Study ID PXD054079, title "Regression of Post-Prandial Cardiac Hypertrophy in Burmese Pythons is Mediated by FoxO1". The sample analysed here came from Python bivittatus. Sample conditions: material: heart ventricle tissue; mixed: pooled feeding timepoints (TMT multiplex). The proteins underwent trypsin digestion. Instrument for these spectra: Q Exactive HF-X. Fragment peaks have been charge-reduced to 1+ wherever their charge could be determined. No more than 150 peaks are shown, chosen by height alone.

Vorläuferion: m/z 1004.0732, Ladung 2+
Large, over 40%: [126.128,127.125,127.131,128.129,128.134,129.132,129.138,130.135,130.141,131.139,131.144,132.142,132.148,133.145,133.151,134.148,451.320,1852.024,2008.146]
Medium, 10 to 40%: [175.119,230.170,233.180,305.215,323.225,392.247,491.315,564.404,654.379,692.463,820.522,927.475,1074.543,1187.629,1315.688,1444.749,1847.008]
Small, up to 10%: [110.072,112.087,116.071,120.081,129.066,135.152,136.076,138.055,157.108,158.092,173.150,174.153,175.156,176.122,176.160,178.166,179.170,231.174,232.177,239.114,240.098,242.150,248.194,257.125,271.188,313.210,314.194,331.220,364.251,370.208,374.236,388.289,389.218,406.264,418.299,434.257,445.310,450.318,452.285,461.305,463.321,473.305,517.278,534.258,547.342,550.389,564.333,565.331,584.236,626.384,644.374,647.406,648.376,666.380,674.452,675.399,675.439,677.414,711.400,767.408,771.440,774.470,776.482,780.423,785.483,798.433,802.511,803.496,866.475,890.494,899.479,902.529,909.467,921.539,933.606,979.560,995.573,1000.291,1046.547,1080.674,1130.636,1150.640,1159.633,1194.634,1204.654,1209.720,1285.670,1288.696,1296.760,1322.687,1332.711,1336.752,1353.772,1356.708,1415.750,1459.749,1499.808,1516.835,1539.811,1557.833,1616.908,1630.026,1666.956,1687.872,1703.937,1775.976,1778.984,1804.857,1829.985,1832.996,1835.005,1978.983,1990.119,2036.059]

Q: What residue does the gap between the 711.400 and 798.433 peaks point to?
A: Gap 87.033: serine (S), residue mass 87.032.

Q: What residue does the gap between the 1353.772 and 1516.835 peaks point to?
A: A gap of 163.063 fits tyrosine (Y), residue mass 163.063.

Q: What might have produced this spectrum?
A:
  [TMTpro]-SVYGSEFIQQLK[TMTpro]	99%

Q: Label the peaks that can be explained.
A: 451.32 (y1); 564.40 (y2); 692.46 (y3); 820.52 (y4); 933.61 (y5); 1080.67 (y6); 1209.72 (y7); 1296.76 (y8); 1353.77 (y9); 1516.84 (y10); 392.25 (b1); 491.32 (b2); 654.38 (b3); 711.40 (b4); 798.43 (b5); 927.48 (b6); 1074.54 (b7); 1187.63 (b8); 1315.69 (b9); 674.45 (y3-H2O); 675.44 (y3-NH3); 802.51 (y4-H2O); 803.50 (y4-NH3); 1336.75 (y9-NH3); 1499.81 (y10-NH3); 473.31 (b2-H2O); 780.42 (b5-H2O); 909.47 (b6-H2O); 1539.81 (b11-NH3); 364.25 (a1); 463.32 (a2); 626.38 (a3); 899.48 (a6); 1046.55 (a7); 1159.63 (a8); 242.15 (int. IQ); 257.13 (int. QQ); 370.21 (int. IQQ); 389.22 (int. FIQ); 517.28 (int. FIQQ); 120.08 (imm(F)); 136.08 (imm(Y)); 305.22 (whole tag); 126.13 (reporter ion); 127.13 (reporter ion); 127.13 (reporter ion); 128.13 (reporter ion); 128.13 (reporter ion); 129.13 (reporter ion); 129.14 (reporter ion); 130.14 (reporter ion); 130.14 (reporter ion); 131.14 (reporter ion); 131.14 (reporter ion); 132.14 (reporter ion); 132.15 (reporter ion); 133.15 (reporter ion); 133.15 (reporter ion); 134.15 (reporter ion); 135.15 (reporter ion)

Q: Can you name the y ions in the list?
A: y1, y2, y3, y4, y5, y6, y7, y8, y9 and y10.

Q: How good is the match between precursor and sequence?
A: The calculated m/z equals 1004.0740; accordingly, the error equals -0.8 ppm.

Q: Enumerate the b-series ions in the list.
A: b1, b2, b3, b4, b5, b6, b7, b8 and b9.

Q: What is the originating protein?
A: Regulation of nuclear pre-mRNA domain-containing protein 1B (RPRD1B, A0A9F5N2L0), residues 110 to 121.